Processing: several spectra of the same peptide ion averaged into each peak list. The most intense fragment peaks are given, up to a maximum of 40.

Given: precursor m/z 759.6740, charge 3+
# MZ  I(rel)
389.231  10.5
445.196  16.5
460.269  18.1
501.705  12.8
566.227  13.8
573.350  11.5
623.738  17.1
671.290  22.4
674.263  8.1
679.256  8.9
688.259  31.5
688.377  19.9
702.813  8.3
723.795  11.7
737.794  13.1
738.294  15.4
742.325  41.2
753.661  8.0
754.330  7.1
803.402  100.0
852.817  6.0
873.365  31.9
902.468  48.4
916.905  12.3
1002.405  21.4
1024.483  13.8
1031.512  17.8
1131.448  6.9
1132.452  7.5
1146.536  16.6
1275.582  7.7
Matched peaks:
389.231 y3
460.269 y4
573.350 y5
688.377 y6
803.402 y7
902.468 y8
1031.512 y9
1146.536 y10
1275.582 y11
702.813 y12^2+
916.905 y16^2+
445.196 b4
671.290 b6
742.325 b7
873.365 b8
1002.405 b9
501.705 b9^2+
1131.448 b10
566.227 b10^2+
623.738 b11^2+
688.259 b12^2+
737.794 b13^2+
852.817 b15^2+
679.256 b12-H2O^2+
753.661 parent-H2O^3+
738.294 b13^2+ isotope
1132.452 b10 isotope
Hits:
1) SKDNPEAMEEDEVDDIAEIK: 0.99
Mods: none
Molecular formula: C93H149N23O41S
Calculated mass: 2276.0002 Da
Intensity explained: 93%
Bonds covered: 13 of 19

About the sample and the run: Sample from Zea mays. The fragmentation method was CID.